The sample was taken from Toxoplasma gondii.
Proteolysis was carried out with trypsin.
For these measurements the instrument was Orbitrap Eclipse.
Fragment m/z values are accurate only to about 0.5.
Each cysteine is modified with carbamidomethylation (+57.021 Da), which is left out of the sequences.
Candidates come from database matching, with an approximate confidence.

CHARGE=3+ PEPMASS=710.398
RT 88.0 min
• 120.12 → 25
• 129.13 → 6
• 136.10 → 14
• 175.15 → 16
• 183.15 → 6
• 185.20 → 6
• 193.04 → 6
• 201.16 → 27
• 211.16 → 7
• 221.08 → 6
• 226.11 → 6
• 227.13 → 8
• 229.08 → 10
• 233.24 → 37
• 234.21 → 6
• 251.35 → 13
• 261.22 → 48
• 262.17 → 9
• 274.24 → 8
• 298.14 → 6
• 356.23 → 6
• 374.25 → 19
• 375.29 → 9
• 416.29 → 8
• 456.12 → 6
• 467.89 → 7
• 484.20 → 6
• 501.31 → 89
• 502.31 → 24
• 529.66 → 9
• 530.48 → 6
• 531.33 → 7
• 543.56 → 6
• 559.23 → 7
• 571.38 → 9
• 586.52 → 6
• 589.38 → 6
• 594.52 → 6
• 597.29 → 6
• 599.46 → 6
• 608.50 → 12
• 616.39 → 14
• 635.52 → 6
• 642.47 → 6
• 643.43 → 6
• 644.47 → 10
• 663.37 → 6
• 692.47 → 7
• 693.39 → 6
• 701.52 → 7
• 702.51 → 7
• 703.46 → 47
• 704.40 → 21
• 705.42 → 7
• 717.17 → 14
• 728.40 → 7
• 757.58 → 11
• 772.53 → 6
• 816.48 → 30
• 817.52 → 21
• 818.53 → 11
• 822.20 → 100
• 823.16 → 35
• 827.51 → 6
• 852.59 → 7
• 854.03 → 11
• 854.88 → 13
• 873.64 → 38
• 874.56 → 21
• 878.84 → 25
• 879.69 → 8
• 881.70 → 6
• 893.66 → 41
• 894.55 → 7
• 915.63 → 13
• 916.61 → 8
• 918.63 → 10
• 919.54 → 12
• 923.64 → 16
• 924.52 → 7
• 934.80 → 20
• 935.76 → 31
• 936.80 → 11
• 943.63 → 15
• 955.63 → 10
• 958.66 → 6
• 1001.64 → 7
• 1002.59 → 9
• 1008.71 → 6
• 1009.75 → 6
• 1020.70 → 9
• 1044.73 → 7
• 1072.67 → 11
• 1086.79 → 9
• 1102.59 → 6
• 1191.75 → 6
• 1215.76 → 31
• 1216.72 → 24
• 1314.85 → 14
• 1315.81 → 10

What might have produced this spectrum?
IFLLPLSCLAKPASSDAGLR
Confidence: 0.99
Alternatives: n/a

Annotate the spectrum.
y16^2+ (822.20), y10^2+ (501.31), b2 (261.22), y9 (873.64), a2 (233.24), F immonium (120.12), y17^2+ (878.84), y9 isotope (874.56), b3 (374.25), y1 (175.15), y14^2+ (717.17), y11 (1072.67), y4 (416.29), y5 (531.33), y10 (1001.64), y19^2+ (1008.71), b3-H2O (356.23)

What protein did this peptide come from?
Myosin J (TGME49_257470, A0A125YHI7), residues 1586 to 1605.

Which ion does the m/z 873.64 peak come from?
The peak at m/z 873.64 is y9: the last 9 residues (PASSDAGLR), charge 1+.

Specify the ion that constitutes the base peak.
What appears at m/z 822.20 is y16^2+, namely the last 16 residues (PLSCLAKPASSDAGLR), charge 2+.